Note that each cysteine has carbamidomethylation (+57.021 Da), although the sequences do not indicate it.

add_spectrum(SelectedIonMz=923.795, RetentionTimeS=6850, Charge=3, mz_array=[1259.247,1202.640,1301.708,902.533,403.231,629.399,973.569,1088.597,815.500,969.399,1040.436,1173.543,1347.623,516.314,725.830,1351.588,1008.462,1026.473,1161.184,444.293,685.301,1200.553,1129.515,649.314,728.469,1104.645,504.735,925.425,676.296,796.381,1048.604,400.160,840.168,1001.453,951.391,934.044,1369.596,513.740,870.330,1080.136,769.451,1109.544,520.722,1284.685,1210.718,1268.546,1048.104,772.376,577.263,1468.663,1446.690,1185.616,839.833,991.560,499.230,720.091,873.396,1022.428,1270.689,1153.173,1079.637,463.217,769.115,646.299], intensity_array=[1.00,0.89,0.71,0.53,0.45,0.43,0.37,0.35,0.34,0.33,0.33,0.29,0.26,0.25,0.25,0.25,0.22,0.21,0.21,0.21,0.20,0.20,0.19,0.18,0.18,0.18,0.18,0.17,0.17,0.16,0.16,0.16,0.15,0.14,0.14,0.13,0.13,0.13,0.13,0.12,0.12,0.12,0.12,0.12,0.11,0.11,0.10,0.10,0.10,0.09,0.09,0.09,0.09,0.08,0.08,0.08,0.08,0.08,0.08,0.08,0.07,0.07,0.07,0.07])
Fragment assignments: 403.231 y3; 516.314 y4; 629.399 y5; 728.469 y6; 815.500 y7; 870.330 b9; 902.533 y8; 951.391 b10-H2O; 969.399 b10; 973.569 y9; 1022.428 b11-H2O; 1040.436 b11; 1088.597 y10; 1185.616 y11-NH3; 1202.640 y11; 1268.546 b13; 1284.685 y12-NH3; 1301.708 y12; 1351.588 b14-H2O; 1369.596 b14; 1468.663 b15
Sequence: GYAGDM(+15.99)TSAVALDTVVNDASSVLIDIR [secure, 99%]
Molecular formula: C117H193N31O44S | Theoretical neutral mass: 2768.3538 Da | Matched intensity: 47% | Backbone bonds with an ion: 15 of 26 | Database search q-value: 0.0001 | Measured neutral mass: 2768.363 Da | Stretches of unproven order: G1-A9, L12-D13, D25-R27

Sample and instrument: The sample material stems from Chlamydomonas reinhardtii. Proteins were cut into peptides with trypsin. The data come from Orbitrap Exploris 480.